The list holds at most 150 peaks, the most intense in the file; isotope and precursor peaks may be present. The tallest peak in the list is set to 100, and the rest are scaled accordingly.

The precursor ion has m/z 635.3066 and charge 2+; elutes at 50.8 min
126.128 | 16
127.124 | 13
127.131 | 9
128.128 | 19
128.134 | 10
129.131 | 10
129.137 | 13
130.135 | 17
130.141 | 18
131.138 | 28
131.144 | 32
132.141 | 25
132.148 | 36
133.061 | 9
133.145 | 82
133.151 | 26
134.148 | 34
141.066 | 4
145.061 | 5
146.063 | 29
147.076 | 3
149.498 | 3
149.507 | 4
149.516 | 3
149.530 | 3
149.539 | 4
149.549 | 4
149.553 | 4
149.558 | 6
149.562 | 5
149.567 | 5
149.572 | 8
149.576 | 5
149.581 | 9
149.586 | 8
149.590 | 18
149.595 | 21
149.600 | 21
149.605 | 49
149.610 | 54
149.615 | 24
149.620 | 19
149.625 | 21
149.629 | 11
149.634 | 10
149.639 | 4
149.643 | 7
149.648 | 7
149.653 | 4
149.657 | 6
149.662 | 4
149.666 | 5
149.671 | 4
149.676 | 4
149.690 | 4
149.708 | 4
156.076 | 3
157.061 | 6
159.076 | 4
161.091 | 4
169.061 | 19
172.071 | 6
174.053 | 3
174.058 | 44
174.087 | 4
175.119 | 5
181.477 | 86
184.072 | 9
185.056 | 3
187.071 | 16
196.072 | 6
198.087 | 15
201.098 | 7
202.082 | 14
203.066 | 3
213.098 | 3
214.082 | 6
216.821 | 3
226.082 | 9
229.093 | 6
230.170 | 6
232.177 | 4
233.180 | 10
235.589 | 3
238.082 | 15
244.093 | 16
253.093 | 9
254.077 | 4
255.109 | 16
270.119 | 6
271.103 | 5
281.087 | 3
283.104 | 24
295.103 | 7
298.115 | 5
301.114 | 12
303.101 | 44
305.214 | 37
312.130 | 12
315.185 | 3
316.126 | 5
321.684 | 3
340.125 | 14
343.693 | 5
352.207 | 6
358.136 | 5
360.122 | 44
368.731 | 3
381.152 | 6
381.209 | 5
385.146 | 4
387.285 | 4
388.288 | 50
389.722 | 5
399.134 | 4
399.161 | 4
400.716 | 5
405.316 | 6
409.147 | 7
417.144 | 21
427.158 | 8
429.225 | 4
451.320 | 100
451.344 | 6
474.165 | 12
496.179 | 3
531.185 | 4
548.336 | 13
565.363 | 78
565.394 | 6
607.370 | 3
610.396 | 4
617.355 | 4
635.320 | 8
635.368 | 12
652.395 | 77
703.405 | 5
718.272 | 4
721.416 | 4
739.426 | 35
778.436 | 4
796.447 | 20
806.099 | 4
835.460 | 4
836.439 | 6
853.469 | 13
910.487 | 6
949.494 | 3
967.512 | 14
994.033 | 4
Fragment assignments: y1 +K[+304.2071] 451.32, y2 +N 565.36, y3 +S 652.40, y4 +S 739.43, y5 +G 796.45, y6 +G 853.47, y7 +G 910.49, y8 +G 967.51, b1 +[+42.0106]-M 174.06, b2 +E 303.10, b3 +G 360.12, b4 +G 417.14, b5 +G 474.17, b6 +G 531.19, y2-NH3 548.34, y4-H2O 721.42, y5-H2O 778.44, y5-H2O^2 389.72, y6-H2O 835.46, y6-NH3 836.44, y8-H2O 949.49, b4-H2O 399.13, a1 146.06, internal GGG 172.07, internal GGS-H2O 184.07, internal GGS 202.08, internal EGG-H2O 226.08, internal GGGG 229.09, internal EGG 244.09, internal EGGG 301.11, tag ion 305.21, reporter ion 126.13, reporter ion 127.12, reporter ion 127.13, reporter ion 128.13, reporter ion 128.13, reporter ion 129.13, reporter ion 129.14, reporter ion 130.14, reporter ion 130.14, reporter ion 131.14, reporter ion 131.14, reporter ion 132.14, reporter ion 132.15, reporter ion 133.15, reporter ion 133.15, reporter ion 134.15
Best match: [+42.0106]-MEGGGGSSNK[+304.2071] (99%)
Chemical formula: C44[13C]7H85N13[15N]2O20S
Error: -0.4 ppm
Explained intensity: 54%
Cleavages seen: 9 of 9
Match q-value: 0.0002
Precursor neutral mass: 1268.599 Da
Order not shown by the fragments: none

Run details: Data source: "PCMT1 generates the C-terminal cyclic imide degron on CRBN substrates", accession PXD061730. Organisms in this study: Homo sapiens and Mus musculus. The sample: run type: fraction series; material: hippocampus; tmt channels: wild type and Crbn knockout mice (4 each); fraction: 4. Proteins were digested with trypsin. Instrument: Orbitrap Eclipse, HCD.